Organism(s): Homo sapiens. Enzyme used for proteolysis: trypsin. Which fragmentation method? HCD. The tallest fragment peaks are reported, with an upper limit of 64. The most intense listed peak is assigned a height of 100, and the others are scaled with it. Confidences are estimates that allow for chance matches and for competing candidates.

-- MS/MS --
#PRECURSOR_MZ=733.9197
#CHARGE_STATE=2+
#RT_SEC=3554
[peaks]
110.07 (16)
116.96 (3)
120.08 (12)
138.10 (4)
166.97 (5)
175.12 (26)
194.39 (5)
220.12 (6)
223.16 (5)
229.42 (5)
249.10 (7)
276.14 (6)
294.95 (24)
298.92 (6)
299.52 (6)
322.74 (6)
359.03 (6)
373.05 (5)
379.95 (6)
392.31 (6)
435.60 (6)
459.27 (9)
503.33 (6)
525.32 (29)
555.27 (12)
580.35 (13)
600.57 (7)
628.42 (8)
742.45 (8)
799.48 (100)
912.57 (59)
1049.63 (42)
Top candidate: [Carbamyl]-VFQHLGNLQVLR
Match probability: 0.99
Formula: C66H107N21O17
Calculated monoisotopic mass: 1465.8154 Da
Error: +6.4 ppm
Species: Homo sapiens
Observed mass: 1465.825 Da
Identified fragments: 799.48 -> y7, 912.57 -> y8, 1049.63 -> y9, 525.32 -> y9^2, 175.12 -> y1, 110.07 -> imm H, 120.08 -> imm F, 555.27 -> b4, 742.45 -> y6, 628.42 -> y5, 276.14 -> int(FQ)